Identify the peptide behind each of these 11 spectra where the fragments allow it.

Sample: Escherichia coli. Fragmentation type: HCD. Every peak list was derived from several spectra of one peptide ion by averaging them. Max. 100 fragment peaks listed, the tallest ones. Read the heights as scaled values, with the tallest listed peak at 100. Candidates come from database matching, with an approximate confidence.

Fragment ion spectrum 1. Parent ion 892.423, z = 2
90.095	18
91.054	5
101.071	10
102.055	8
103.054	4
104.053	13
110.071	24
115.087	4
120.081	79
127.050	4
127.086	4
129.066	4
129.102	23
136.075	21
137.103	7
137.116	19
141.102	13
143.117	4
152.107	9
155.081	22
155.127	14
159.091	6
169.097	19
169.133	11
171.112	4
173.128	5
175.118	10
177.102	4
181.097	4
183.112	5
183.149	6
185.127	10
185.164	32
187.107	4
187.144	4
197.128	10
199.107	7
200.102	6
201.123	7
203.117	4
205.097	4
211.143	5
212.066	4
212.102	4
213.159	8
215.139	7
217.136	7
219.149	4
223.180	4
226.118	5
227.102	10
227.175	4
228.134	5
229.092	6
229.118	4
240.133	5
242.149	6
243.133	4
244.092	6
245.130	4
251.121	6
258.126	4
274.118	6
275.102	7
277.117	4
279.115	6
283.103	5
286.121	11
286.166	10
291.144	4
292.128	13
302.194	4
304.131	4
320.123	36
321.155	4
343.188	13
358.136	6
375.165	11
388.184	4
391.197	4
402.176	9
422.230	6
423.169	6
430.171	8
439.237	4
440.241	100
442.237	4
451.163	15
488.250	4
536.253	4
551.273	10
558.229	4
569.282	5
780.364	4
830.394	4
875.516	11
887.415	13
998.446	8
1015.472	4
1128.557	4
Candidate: VINGF(deam)MIQGGGFEPGMK(deam) 60%; or anything else 40%
Ions assigned: 213.159 is b(2) +VI; 887.415 is b(8)-NH3; 185.164 is a(2); 101.071 is imm(Q); 102.055 is imm(E); 104.053 is imm(M); 120.081 is imm(F)

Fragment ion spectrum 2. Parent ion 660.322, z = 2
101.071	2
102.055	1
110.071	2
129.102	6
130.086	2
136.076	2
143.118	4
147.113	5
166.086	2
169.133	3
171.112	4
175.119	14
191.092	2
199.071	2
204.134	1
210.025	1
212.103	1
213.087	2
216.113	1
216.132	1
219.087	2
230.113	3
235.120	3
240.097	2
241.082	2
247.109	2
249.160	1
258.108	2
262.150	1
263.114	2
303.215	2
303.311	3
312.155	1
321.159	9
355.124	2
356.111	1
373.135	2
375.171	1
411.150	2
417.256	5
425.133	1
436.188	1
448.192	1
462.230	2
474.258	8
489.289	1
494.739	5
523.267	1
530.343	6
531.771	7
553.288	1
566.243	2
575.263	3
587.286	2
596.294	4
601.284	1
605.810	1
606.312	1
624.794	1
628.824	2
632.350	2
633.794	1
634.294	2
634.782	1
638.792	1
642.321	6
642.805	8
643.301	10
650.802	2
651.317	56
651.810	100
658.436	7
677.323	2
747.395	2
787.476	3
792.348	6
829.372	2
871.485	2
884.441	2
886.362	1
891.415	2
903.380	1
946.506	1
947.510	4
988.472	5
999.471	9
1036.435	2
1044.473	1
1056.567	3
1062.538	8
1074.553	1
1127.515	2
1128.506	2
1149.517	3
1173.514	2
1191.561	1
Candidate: QEDC(cam)EKLNKR 99%
Ions assigned: 175.119 is y(1) +R; 303.215 is y(2) +K; 417.256 is y(3) +N; 530.343 is y(4) +L; 658.436 is y(5) +K; 787.476 is y(6) +E; 947.510 is y(7) +C(cam); 474.258 is y(7)^2; 1062.538 is y(8) +D; 531.771 is y(8)^2; 596.294 is y(9)^2 +E; 258.108 is b(2) +QE; 373.135 is b(3) +D; 903.380 is b(7); 587.286 is y(9)-H2O^2; 240.097 is b(2)-H2O; 241.082 is b(2)-NH3; 355.124 is b(3)-H2O; 356.111 is b(3)-NH3; 886.362 is b(7)-NH3; 1127.515 is b(9)-H2O; 1128.506 is b(9)-NH3; 101.071 is a(1); 230.113 is a(2); 651.317 is precursor-H2O^2; 651.810 is precursor-NH3^2; 102.055 is imm(E)

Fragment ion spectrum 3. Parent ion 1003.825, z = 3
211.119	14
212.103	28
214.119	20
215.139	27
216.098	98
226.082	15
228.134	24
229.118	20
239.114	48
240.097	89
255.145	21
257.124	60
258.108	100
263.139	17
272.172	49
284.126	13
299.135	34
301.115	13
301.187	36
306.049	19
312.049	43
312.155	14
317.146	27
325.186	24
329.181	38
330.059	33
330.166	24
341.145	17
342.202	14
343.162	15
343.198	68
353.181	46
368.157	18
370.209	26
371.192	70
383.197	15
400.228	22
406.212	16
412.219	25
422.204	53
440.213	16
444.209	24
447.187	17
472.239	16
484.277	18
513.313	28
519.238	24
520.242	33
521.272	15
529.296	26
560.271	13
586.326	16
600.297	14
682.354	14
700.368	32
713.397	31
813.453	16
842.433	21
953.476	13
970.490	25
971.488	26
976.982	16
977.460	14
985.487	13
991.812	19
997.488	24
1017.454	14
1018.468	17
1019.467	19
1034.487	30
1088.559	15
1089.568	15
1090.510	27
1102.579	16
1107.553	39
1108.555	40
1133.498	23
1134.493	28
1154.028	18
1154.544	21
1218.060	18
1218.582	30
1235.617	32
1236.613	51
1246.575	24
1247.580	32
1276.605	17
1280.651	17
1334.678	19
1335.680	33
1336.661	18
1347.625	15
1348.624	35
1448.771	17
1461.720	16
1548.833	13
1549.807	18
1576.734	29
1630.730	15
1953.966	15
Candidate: QQLSVQQQNGC(cam)W(kyn)TLVQHQEAEIQPR 99%
Ions assigned: 272.172 is y(2) +PR; 400.228 is y(3) +Q; 513.313 is y(4) +I; 713.397 is y(6) +AE; 842.433 is y(7) +E; 970.490 is y(8) +Q; 1107.553 is y(9) +H; 1235.617 is y(10) +Q; 1334.678 is y(11) +V; 1548.833 is y(13) +TL; 257.124 is b(2) +QQ; 370.209 is b(3) +L; 255.145 is y(2)-NH3; 383.197 is y(3)-NH3; 953.476 is y(8)-NH3; 1090.510 is y(9)-NH3; 1218.582 is y(10)-NH3; 1154.544 is y(19)-H2O^2; 239.114 is b(2)-H2O; 240.097 is b(2)-NH3; 353.181 is b(3)-NH3; 440.213 is b(4)-NH3; 329.181 is internal-QLS; 371.192 is internal-EIQ; 971.488 is y(8) isotope; 1108.555 is y(9) isotope

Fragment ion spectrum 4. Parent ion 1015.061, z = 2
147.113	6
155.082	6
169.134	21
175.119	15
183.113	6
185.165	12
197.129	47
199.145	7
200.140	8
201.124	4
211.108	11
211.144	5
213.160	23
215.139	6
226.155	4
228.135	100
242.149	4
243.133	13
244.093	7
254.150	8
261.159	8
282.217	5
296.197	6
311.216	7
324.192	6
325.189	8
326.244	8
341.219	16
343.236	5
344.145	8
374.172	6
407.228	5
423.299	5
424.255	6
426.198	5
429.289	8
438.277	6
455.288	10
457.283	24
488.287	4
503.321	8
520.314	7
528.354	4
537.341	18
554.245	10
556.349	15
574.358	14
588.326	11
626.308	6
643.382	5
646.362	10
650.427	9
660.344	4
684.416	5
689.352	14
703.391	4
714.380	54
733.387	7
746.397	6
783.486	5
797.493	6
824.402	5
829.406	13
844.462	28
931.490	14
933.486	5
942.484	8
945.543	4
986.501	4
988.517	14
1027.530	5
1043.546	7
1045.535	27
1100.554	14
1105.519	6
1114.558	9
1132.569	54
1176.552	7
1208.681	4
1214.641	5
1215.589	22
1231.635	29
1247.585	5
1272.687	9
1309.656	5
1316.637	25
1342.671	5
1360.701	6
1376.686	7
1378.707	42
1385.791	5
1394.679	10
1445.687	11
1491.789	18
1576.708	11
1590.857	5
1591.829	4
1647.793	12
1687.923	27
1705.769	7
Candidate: LNIPVIFVSGGPMEAGK(pam)TK 90%
Ions assigned: 147.113 is y(1) +K; 228.135 is b(2) +LN; 341.219 is b(3) +I; 537.341 is b(5) +PV; 650.427 is b(6) +I; 797.493 is b(7) +F; 429.289 is y(3)-H2O; 211.108 is b(2)-NH3; 324.192 is b(3)-NH3; 520.314 is b(5)-NH3; 200.140 is a(2); 325.189 is internal-NIP; 423.299 is internal-IPVI; 424.255 is internal-NIPV; 457.283 is internal-PVIF; 556.349 is internal-PVIFV; 643.382 is internal-PVIFVS

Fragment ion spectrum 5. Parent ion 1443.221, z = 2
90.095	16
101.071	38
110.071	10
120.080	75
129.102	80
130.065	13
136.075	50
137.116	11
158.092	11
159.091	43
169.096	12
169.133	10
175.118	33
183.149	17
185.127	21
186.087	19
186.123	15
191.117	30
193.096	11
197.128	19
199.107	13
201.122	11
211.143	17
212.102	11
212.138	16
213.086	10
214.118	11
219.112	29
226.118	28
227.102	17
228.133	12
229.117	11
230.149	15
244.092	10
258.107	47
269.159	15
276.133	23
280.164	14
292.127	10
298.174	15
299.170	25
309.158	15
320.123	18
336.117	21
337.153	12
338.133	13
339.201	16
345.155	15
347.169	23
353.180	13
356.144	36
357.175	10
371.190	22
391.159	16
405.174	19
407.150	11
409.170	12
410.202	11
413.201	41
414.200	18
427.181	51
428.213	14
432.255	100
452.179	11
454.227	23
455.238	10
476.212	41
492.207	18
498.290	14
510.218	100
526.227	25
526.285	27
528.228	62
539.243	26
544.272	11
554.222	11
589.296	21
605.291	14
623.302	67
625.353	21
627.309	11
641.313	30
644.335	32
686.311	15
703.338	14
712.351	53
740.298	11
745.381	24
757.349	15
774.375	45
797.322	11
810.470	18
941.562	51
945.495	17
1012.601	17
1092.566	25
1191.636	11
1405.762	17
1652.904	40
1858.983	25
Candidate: AFDGYWGTKPQ(deam)IDTLVFSITPDASVR 99%
Ions assigned: 175.118 is y(1) +R; 432.255 is y(4) +ASV; 644.335 is y(6) +PD; 745.381 is y(7) +T; 945.495 is y(9) +SI; 1092.566 is y(10) +F; 1191.636 is y(11) +V; 1405.762 is y(13) +TL; 219.112 is b(2) +AF; 391.159 is b(4) +DG; 554.222 is b(5) +Y; 740.298 is b(6) +W; 797.322 is b(7) +G; 158.092 is y(1)-NH3; 627.309 is y(6)-NH3; 191.117 is a(2); 526.227 is a(5); 320.123 is internal-FDG; 336.117 is internal-DGY; 345.155 is internal-WGT; 120.080 is imm(F); 136.075 is imm(Y); 159.091 is imm(W)

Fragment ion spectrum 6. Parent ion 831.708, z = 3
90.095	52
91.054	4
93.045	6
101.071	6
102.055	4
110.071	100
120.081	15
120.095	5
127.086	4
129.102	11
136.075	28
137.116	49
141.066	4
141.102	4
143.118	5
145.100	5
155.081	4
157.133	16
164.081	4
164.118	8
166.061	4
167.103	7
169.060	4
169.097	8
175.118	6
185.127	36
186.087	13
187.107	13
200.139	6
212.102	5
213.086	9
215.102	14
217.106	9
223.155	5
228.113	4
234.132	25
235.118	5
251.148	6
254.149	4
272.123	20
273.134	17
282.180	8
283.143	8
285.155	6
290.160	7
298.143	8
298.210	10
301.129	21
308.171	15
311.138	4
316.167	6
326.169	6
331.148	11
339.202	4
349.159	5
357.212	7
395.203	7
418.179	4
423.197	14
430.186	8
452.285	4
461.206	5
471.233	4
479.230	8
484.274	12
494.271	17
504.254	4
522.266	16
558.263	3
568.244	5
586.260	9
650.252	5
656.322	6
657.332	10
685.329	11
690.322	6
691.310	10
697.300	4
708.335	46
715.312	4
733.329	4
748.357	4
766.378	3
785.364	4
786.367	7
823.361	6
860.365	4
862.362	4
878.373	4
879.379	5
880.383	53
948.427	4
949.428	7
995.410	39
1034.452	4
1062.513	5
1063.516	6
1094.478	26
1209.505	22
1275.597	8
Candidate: VDGLHYFSDNK(+8)DVDGDQTYMR(+10) 99%
Ions assigned: 185.127 is y(1) +R(+10); 316.167 is y(2) +M; 479.230 is y(3) +Y; 708.335 is y(5) +QT; 823.361 is y(6) +D; 880.383 is y(7) +G; 995.410 is y(8) +D; 1094.478 is y(9) +V; 1209.505 is y(10) +D; 215.102 is b(2) +VD; 272.123 is b(3) +G; 522.266 is b(5) +LH; 685.329 is b(6) +Y; 1034.452 is b(9) +FSD; 690.322 is y(5)-H2O; 691.310 is y(5)-NH3; 504.254 is b(5)-H2O; 187.107 is a(2); 494.271 is a(5); 657.332 is a(6); 223.155 is internal-LH-CO; 251.148 is internal-LH; 273.134 is internal-HY-CO; 283.143 is internal-YF-CO; 301.129 is internal-HY; 308.171 is internal-GLH; 311.138 is internal-YF; 423.197 is internal-DGLH; 471.233 is internal-GLHY; 101.071 is imm(Q); 110.071 is imm(H); 120.081 is imm(F); 136.075 is imm(Y)

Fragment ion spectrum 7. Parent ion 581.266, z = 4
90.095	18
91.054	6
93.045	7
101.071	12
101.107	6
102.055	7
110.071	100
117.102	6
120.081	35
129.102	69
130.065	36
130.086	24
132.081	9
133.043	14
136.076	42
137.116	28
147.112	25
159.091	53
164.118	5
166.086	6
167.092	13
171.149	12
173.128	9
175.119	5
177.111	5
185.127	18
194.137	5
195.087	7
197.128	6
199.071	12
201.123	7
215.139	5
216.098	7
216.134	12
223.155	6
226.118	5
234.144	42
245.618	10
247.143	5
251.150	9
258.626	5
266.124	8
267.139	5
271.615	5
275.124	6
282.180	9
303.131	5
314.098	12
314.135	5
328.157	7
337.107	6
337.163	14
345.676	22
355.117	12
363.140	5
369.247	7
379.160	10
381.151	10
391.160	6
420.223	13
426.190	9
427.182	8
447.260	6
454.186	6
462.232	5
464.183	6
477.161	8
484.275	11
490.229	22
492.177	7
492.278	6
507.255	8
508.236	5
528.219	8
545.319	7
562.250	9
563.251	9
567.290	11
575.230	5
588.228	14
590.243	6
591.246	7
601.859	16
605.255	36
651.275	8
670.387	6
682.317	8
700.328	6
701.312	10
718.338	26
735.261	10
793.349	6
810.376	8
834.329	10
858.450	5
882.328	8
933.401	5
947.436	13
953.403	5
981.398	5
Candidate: KY(cam)DM(cam)DLVVCGHHQDFWSK 40%; or KY(cam)DMDLVVCGH(cam)HQDFWSK 25%; or K(cam)Y(cam)DMDLVVCGHHQDFWSK 5%; or anything else 30%
Ions assigned under the best match: 147.112 is y(1) +K; 234.144 is y(2) +S; 420.223 is y(3) +W; 567.290 is y(4) +F; 682.317 is y(5) +D; 810.376 is y(6) +Q; 947.436 is y(7) +H; 490.229 is b(7)^2; 129.102 is y(1)-H2O; 130.086 is y(1)-NH3; 216.134 is y(2)-H2O; 793.349 is y(6)-NH3; 101.107 is a(1); 381.151 is internal-HQD; 391.160 is internal-QDF; 528.219 is internal-HQDF; 101.071 is imm(Q); 110.071 is imm(H); 120.081 is imm(F); 136.076 is imm(Y); 159.091 is imm(W)

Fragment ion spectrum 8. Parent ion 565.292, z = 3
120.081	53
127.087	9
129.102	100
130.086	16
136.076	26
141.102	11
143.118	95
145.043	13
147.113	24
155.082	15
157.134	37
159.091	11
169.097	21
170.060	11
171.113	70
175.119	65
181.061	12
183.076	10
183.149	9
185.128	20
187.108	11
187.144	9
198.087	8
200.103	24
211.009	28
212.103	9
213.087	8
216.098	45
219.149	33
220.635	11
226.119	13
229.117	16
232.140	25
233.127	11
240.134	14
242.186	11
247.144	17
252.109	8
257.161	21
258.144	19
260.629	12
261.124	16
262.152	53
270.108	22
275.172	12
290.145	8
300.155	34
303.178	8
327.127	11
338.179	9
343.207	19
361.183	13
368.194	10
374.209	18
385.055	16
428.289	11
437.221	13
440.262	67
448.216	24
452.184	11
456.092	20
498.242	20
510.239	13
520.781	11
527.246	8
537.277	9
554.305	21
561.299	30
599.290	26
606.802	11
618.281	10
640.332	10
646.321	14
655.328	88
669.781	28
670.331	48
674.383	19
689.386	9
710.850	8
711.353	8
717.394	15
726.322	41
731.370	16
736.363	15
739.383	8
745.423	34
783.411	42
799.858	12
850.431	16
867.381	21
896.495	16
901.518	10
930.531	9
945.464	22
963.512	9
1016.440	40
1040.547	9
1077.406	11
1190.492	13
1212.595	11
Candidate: GLSQPGNGSLLATHADR 99%
Ions assigned: 175.119 is y(1) +R; 290.145 is y(2) +D; 361.183 is y(3) +A; 498.242 is y(4) +H; 599.290 is y(5) +T; 670.331 is y(6) +A; 783.411 is y(7) +L; 896.495 is y(8) +L; 1040.547 is y(10) +GS; 520.781 is y(10)^2; 171.113 is b(2) +GL; 258.144 is b(3) +S; 646.321 is y(13)-NH3^2; 240.134 is b(3)-H2O; 368.194 is b(4)-H2O; 143.118 is a(2)

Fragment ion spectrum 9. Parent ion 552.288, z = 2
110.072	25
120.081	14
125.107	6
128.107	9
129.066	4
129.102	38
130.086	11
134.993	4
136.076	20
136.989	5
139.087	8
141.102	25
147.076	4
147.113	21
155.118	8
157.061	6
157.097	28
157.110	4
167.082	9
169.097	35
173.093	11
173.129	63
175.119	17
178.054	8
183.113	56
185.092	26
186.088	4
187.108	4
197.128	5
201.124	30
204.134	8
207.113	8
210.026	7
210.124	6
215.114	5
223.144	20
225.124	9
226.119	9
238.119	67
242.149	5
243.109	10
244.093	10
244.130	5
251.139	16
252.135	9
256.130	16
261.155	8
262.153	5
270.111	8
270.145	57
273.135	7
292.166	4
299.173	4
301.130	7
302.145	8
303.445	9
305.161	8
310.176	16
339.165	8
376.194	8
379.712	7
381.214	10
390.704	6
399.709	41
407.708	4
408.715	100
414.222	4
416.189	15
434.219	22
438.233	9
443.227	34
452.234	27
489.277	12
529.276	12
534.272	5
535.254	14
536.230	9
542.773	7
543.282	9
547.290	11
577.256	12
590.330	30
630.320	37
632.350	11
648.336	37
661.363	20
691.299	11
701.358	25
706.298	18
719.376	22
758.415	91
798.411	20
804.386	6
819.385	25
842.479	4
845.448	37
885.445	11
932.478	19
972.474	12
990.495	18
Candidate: (cm)-LSSPATLNSR 99%
Ions assigned: 175.119 is y(1) +R; 262.153 is y(2) +S; 376.194 is y(3) +N; 489.277 is y(4) +L; 590.330 is y(5) +T; 661.363 is y(6) +A; 758.415 is y(7) +P; 379.712 is y(7)^2; 845.448 is y(8) +S; 932.478 is y(9) +S; 157.110 is y(1)-H2O; 414.222 is y(8)-H2O^2; 543.282 is precursor-H2O^2

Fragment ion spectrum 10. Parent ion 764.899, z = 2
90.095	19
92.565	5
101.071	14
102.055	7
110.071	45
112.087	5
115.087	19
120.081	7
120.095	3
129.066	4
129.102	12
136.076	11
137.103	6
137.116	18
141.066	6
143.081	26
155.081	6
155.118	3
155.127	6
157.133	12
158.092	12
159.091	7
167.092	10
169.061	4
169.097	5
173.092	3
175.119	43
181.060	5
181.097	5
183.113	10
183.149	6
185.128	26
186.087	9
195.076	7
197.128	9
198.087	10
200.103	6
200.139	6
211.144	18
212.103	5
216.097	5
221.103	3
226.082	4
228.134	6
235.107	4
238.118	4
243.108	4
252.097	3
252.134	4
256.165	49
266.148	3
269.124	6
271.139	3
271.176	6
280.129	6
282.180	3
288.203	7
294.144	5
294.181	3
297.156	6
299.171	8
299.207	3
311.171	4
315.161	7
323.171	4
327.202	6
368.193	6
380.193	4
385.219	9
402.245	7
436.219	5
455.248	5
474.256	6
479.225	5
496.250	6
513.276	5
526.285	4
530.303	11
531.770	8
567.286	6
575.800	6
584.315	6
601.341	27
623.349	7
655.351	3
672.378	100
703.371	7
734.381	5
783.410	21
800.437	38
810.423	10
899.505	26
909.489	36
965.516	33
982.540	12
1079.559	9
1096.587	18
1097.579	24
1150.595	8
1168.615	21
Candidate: (ac)-AALANM(ox)VQAAQNLR 99%
Ions assigned: 175.119 is y(1) +R; 288.203 is y(2) +L; 402.245 is y(3) +N; 530.303 is y(4) +Q; 601.341 is y(5) +A; 672.378 is y(6) +A; 800.437 is y(7) +Q; 899.505 is y(8) +V; 158.092 is y(1)-NH3; 271.176 is y(2)-NH3; 385.219 is y(3)-NH3; 513.276 is y(4)-NH3; 584.315 is y(5)-NH3; 655.351 is y(6)-NH3; 783.410 is y(7)-NH3; 982.540 is y(9)-CH4SO; 1096.587 is y(10)-CH4SO; 256.165 is internal-ALA; 271.139 is internal-QAA; 299.171 is internal-LAN; 101.071 is imm(Q); 112.087 is imm(R-NH3); 1097.579 is y(10)-CH4SO isotope

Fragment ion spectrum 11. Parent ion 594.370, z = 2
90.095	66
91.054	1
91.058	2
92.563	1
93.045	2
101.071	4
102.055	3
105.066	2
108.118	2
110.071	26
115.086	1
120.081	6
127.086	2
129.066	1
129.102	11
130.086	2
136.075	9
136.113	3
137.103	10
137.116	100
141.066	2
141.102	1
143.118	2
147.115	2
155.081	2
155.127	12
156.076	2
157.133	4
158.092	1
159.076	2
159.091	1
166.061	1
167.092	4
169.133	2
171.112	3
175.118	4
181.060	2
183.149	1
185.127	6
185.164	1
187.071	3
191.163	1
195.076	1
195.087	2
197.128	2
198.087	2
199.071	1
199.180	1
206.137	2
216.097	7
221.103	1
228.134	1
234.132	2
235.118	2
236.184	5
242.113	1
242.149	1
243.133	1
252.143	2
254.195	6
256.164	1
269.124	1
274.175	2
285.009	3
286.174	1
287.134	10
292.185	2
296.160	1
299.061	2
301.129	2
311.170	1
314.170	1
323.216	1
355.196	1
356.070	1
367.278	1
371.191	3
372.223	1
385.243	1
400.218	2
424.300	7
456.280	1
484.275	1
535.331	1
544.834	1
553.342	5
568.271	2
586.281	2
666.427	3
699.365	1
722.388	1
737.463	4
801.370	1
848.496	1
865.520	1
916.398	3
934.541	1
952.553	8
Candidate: VK(+8)SQAIEGLVK(+8) 90%
Ions assigned: 155.127 is y(1) +K(+8); 254.195 is y(2) +V; 367.278 is y(3) +L; 424.300 is y(4) +G; 553.342 is y(5) +E; 666.427 is y(6) +I; 737.463 is y(7) +A; 865.520 is y(8) +Q; 952.553 is y(9) +S; 544.834 is y(10)^2 +K(+8); 236.184 is b(2) +VK(+8); 323.216 is b(3) +S; 934.541 is b(9); 137.116 is y(1)-H2O; 535.331 is y(5)-H2O; 848.496 is y(8)-NH3; 101.071 is imm(Q); 102.055 is imm(E)